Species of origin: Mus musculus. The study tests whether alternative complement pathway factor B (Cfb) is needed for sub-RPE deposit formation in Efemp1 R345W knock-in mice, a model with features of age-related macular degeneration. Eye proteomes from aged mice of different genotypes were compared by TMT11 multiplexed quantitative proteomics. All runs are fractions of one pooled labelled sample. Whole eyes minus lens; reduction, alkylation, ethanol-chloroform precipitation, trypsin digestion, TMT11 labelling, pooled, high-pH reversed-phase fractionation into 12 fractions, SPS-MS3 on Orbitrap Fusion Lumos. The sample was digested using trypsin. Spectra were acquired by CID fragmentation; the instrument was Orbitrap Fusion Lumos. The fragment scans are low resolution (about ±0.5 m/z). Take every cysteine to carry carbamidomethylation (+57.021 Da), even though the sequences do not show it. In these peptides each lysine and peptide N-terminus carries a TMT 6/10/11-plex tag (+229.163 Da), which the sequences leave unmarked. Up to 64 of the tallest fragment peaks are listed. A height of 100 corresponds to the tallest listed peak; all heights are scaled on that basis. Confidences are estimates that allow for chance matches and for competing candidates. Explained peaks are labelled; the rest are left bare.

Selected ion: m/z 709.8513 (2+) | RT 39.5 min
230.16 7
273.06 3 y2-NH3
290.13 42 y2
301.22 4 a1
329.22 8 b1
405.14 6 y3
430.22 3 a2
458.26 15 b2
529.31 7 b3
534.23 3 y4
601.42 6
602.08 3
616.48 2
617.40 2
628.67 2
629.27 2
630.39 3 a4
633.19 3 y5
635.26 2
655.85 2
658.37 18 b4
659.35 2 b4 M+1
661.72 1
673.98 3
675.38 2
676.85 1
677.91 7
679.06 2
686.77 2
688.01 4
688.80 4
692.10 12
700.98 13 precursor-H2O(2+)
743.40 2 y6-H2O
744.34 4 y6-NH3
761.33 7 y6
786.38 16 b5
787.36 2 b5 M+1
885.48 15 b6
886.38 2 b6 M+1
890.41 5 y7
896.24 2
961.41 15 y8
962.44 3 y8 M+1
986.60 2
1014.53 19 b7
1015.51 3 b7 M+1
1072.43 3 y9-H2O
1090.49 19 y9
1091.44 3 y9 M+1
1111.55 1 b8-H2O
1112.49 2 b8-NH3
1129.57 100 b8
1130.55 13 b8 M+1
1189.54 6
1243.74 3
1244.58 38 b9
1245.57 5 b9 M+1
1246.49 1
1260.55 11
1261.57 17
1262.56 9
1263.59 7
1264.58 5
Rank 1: VEAEQVEDDR
Posterior probability: 0.99
Modified residues: only the fixed ones
Formula: C55[13C]4H96N15[15N]O24
Calculated mass: 1417.6888 Da
Precursor mass error: -0.5 ppm
Backbone bonds with an ion: 9 of 9
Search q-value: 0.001
Species: Mus musculus
Measured neutral mass: 1417.688 Da